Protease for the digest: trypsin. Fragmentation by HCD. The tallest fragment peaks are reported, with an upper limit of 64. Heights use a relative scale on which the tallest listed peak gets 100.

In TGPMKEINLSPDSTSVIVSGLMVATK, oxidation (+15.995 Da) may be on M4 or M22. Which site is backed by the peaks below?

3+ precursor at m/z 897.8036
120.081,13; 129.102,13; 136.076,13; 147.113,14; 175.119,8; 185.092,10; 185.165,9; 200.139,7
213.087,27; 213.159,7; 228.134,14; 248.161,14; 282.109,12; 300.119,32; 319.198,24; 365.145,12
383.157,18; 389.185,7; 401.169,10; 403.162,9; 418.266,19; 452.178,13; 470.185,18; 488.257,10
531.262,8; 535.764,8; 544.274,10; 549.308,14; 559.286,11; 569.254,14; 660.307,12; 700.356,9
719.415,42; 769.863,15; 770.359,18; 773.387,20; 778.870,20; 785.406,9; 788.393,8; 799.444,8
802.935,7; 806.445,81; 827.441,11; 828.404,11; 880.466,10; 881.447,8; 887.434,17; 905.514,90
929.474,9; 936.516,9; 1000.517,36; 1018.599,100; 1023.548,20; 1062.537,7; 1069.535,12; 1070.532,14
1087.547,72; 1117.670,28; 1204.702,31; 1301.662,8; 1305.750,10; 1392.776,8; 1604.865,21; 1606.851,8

A modification at M4 accounts for y8 at 806.445, y9 at 905.514 and y10 at 1018.599, whereas one at M22 does not. Modification site M4, peptide TGPM[Oxidation]KEINLSPDSTSVIVSGLMVATK.

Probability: 99%
Peak annotations:
m/z 129.10: y1-H2O
m/z 147.11: y1
m/z 185.09: int SP
m/z 185.17: int VI-CO
m/z 213.09: int PD
m/z 213.16: int VI
m/z 228.13: a3
m/z 248.16: y2
m/z 282.11: int SPD-H2O
m/z 300.12: int SPD
m/z 319.20: y3
m/z 389.19: int SGLM
m/z 401.17: int PDST
m/z 403.16: b4
m/z 418.27: y4
m/z 531.26: b5
m/z 535.76: b10-NH3 2+
m/z 544.27: b10 2+
m/z 549.31: y5
m/z 660.31: b6
m/z 719.42: y7
m/z 773.39: b7
m/z 778.87: b15-H2O 2+
m/z 802.94: y16 2+
m/z 806.45: y8
m/z 828.40: b16-H2O 2+
m/z 887.43: b8
m/z 905.51: y9
m/z 936.52: b9-CH4SO
m/z 1000.52: b9
m/z 1018.60: y10
m/z 1023.55: b10-CH4SO
m/z 1069.54: b10-H2O
m/z 1070.53: b10-NH3
m/z 1087.55: b10
m/z 1117.67: y11
m/z 1204.70: y12
m/z 1305.75: y13
m/z 1392.78: y14
m/z 1604.87: y16